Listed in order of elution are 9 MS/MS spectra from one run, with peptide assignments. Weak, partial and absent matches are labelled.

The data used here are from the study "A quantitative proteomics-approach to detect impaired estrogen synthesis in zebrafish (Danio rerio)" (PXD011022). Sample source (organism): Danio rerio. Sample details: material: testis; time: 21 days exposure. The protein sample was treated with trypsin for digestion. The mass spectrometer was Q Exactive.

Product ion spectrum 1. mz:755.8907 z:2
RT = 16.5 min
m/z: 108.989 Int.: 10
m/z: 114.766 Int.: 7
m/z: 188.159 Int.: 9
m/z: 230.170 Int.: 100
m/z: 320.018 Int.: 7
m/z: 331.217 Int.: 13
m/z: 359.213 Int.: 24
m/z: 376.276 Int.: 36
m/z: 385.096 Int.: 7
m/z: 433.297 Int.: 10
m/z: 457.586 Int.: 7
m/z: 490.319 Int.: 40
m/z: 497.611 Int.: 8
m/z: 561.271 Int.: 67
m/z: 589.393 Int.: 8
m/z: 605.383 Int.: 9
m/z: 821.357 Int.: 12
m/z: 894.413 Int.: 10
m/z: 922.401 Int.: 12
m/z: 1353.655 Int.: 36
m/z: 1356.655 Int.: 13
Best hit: (tmt)-ESDMETVGGK(tmt)
Posterior probability: 99%
Explained intensity: 75%
Matched peaks:
mz,ion
230.17,intact tag
331.22,a1
359.21,b1
376.28,y1
433.30,y2
490.32,y3
561.27,b3
589.39,y4
821.36,b5
894.41,a6
922.40,b6

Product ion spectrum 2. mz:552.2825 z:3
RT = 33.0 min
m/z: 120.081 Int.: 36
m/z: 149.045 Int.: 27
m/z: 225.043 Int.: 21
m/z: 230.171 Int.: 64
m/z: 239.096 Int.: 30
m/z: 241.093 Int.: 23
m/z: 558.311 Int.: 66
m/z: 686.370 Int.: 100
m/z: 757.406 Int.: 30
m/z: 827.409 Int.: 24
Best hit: (tmt)-AEAGAGAATEFQFR
Posterior probability: 90%
Explained intensity: 76%
Matched peaks:
mz,ion
120.08,Imm-F
230.17,intact tag
558.31,b4
686.37,b6
757.41,b7
827.41,y6

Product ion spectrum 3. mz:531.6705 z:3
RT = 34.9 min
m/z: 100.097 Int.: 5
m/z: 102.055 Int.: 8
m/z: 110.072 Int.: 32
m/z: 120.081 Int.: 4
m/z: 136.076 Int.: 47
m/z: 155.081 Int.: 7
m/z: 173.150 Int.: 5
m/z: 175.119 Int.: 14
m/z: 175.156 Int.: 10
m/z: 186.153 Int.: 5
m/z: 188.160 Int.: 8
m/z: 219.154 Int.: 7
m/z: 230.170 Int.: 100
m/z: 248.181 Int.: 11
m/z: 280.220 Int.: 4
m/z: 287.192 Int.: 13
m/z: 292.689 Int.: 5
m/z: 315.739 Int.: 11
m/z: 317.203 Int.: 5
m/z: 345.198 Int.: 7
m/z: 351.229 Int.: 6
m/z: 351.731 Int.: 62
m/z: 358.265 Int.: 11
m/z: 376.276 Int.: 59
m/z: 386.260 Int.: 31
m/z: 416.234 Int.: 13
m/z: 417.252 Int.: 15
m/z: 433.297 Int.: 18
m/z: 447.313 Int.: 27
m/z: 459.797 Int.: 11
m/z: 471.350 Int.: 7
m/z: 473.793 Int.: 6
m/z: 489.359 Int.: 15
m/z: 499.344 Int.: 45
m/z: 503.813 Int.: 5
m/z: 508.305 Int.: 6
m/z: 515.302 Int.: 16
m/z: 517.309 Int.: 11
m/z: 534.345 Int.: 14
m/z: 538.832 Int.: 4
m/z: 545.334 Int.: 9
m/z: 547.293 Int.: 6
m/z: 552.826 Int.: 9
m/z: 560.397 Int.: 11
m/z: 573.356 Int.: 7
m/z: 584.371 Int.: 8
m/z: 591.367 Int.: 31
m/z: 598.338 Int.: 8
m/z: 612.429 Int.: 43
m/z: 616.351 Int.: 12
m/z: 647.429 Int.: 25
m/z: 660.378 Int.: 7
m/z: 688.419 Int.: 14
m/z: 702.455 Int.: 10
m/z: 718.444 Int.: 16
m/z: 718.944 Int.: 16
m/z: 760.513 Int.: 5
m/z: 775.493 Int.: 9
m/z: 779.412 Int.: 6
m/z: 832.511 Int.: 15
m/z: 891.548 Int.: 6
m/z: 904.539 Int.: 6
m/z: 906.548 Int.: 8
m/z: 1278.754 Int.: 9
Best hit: (tmt)-K(tmt)DMISALK(tmt)
Posterior probability: 99%
Explained intensity: 36%
Matched peaks:
mz,ion
230.17,intact tag
351.73,b2 2+
358.27,y1-H2O
376.28,y1
417.25,b3 2+
471.35,y2-H2O
473.79,b4 2+
489.36,y2
508.31,b5-H2O 2+
517.31,b5 2+
552.83,b6 2+
560.40,y3
647.43,y4
702.46,b2
760.51,y5
891.55,y6

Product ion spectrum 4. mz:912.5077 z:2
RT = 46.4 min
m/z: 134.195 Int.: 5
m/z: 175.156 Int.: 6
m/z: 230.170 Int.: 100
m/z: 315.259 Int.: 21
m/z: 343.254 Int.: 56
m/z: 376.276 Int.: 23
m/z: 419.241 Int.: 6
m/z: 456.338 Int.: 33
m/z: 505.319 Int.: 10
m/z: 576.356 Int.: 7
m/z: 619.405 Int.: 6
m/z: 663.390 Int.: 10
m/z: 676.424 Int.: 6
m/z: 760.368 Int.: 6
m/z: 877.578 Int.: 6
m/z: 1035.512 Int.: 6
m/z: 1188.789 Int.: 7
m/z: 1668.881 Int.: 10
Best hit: (tmt)-LIYGLNEESAEK(tmt)
Posterior probability: 99%
Explained intensity: 86%
Matched peaks:
mz,ion
230.17,intact tag
315.26,a1
343.25,b1
376.28,y1
456.34,b2
505.32,y2
576.36,y3
619.41,b3
663.39,y4
676.42,b4
1035.51,y7

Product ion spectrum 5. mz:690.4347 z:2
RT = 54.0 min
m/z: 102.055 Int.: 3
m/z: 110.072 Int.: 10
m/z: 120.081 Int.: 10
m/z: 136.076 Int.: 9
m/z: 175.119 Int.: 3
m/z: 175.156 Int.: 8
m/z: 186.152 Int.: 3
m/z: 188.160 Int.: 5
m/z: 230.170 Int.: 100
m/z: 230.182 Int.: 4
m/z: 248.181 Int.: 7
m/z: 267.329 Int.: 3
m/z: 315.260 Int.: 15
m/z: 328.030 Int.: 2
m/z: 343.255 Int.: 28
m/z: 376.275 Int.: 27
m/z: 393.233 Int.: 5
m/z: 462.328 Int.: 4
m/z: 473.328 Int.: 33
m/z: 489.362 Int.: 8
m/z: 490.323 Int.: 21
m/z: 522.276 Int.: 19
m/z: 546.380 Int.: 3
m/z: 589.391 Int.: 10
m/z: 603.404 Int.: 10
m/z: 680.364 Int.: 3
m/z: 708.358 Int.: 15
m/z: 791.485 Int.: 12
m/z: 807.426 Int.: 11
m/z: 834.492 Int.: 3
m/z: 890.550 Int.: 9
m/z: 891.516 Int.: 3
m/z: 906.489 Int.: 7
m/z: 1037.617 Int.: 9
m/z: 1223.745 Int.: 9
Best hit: (tmt)-LFVTSGGLK(tmt)
Posterior probability: 99%
Explained intensity: 63%
Matched peaks:
mz,ion
120.08,Imm-F
230.17,intact tag
315.26,a1
343.26,b1
376.28,y1
462.33,a2
489.36,y2
490.32,b2
546.38,y3
589.39,b3
603.40,y4
791.49,y6
834.49,b6
890.55,y7
891.52,b7
1037.62,y8

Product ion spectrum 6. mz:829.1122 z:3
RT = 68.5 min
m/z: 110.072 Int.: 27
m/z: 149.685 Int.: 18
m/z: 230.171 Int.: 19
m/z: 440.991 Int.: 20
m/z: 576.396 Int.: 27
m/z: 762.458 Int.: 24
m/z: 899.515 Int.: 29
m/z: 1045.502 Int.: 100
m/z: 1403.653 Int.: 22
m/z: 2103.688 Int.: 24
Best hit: (tmt)-ISNQEEDPFIAIHADSK(tmt)L
Posterior probability: 60%
Next best: other (confidence 40%)
Matched peaks:
mz,ion
110.07,Imm-H
230.17,intact tag
576.40,y3
762.46,y5
899.52,y6
1045.50,b7

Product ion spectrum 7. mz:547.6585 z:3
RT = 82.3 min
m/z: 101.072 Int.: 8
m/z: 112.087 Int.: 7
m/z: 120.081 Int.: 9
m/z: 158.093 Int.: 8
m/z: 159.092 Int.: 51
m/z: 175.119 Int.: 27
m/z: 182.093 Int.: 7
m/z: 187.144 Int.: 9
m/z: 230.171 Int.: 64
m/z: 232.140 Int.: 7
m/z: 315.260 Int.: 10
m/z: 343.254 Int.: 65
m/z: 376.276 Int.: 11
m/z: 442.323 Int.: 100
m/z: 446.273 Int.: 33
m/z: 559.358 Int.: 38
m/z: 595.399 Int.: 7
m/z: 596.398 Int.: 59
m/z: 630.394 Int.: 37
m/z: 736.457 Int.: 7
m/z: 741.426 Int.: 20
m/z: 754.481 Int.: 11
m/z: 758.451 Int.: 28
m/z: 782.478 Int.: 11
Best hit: (tmt)-LVPGWTQAITIGR
Posterior probability: 99%
Explained intensity: 92%
Matched peaks:
mz,ion
101.07,Imm-Q
112.09,Imm-R-NH3
158.09,y1-NH3
159.09,Imm-W
175.12,y1
230.17,intact tag
232.14,y2
315.26,a1
343.25,b1
442.32,b2
446.27,y4
559.36,y5
596.40,b4
630.39,y6
741.43,y7-NH3
754.48,a5
758.45,y7
782.48,b5

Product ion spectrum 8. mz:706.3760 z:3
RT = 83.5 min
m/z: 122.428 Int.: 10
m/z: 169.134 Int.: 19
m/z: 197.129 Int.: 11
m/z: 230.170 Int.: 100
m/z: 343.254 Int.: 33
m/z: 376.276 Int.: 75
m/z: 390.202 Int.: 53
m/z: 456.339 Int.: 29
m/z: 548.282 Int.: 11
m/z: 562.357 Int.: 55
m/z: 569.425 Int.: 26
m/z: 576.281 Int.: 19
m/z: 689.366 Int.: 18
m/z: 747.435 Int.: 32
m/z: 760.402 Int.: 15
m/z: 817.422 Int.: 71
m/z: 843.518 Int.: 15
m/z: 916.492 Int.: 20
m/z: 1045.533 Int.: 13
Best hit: (tmt)-C(cam)WLAGVEPVEGQWK(tmt)
Posterior probability: 99%
Explained intensity: 82%
Matched peaks:
mz,ion
169.13,int PV-CO
197.13,int PV
230.17,intact tag
376.28,y1
390.20,b1
548.28,a2
562.36,y2
576.28,b2
689.37,b3
747.44,y4
760.40,b4
817.42,b5
916.49,b6
1045.53,b7

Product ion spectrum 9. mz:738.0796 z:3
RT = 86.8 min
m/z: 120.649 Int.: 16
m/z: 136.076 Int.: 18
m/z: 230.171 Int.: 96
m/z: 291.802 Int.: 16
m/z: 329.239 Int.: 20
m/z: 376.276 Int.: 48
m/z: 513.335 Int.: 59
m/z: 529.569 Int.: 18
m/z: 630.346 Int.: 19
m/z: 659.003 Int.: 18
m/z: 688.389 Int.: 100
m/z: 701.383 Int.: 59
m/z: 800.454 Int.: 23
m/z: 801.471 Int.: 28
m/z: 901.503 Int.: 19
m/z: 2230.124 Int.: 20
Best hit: (tmt)-VWDAVTGDEVLTLAHK(tmt)
Posterior probability: 90%
Explained intensity: 60%
Matched peaks:
mz,ion
230.17,intact tag
329.24,b1
376.28,y1
513.34,y2
630.35,b3
701.38,b4
800.45,b5
901.50,b6